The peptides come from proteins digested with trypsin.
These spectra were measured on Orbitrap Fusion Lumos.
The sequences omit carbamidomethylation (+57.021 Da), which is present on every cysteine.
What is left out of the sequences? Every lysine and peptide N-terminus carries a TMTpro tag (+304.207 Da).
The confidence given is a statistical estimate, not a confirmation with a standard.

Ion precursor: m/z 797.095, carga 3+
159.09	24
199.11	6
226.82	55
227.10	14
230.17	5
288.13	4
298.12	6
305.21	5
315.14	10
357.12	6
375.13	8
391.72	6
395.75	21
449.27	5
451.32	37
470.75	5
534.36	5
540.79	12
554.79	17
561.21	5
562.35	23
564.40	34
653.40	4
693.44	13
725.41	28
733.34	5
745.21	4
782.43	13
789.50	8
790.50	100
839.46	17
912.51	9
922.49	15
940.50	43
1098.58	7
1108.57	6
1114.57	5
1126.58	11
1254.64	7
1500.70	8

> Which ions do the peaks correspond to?
ion	m/z
y_1	451.32
y_2	564.40
y_3	693.44
y_4	790.50
y_4^2	395.75
b_2	449.27
b_3	562.35
b_4	725.41
b_5	782.43
b_6	839.46
b_7	940.50
b_8	1126.58
b_9	1254.64
b_11	1500.70
b_7-H2O	922.49
b_8-H2O	1108.57
a_3	534.36
a_7	912.51
a_8	1098.58
int PE-CO	199.11
int PE	227.10
int TW	288.13
int WQ	315.14
int QMD	375.13
int WQMD	561.21
Imm-W	159.09
tag ion	305.21

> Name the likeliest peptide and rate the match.
GSLYGGTWQMDVPELK
Estimated probability: 0.99
Runners-up: none found

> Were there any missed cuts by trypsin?
The peptide contains none.